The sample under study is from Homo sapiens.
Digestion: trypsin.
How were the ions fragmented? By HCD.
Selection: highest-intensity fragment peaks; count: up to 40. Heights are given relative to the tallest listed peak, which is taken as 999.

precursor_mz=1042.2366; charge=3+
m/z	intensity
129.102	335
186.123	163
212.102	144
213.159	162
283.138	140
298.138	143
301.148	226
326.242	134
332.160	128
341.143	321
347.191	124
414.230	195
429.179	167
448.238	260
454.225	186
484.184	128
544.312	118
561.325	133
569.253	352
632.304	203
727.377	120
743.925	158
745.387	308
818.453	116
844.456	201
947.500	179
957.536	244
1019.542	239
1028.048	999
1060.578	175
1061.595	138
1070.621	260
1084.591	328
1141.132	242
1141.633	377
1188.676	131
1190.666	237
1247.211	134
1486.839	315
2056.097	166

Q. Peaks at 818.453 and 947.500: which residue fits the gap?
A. The gap equals 129.047 and corresponds to glutamate (E), which has a residue mass of 129.043.

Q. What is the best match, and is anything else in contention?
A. GKDLSMIVLLPNEIDGLQKLEEKLTAEK
Conf.: 99%
Alternatives: -

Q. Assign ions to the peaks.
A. 347.191 = y3 +AEK | 448.238 = y4 +T | 561.325 = y5 +L | 818.453 = y7 +EK | 947.500 = y8 +E | 1060.578 = y9 +L | 1188.676 = y10 +K | 1486.839 = y13 +GLQ | 743.925 = y13^2 | 1028.048 = y18^2 | 1084.591 = y19^2 +L | 1141.132 = y20^2 +L | 1190.666 = y21^2 +V | 1247.211 = y22^2 +I | 186.123 = b2 +GK | 301.148 = b3 +D | 414.230 = b4 +L | 632.304 = b6 +SM | 745.387 = b7 +I | 844.456 = b8 +V | 957.536 = b9 +L | 1070.621 = b10 +L | 129.102 = y1-H2O | 1019.542 = y18-NH3^2 | 283.138 = b3-H2O | 727.377 = b7-H2O | 212.102 = int PN | 213.159 = int IV | 326.242 = int IVL | 332.160 = int LSM | 341.143 = int PNE | 454.225 = int LPNE | 569.253 = int PNEID | 1141.633 = y20^2 M+1

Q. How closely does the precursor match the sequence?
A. That is an error of -7.1 ppm, since the calculated m/z is 1042.2440.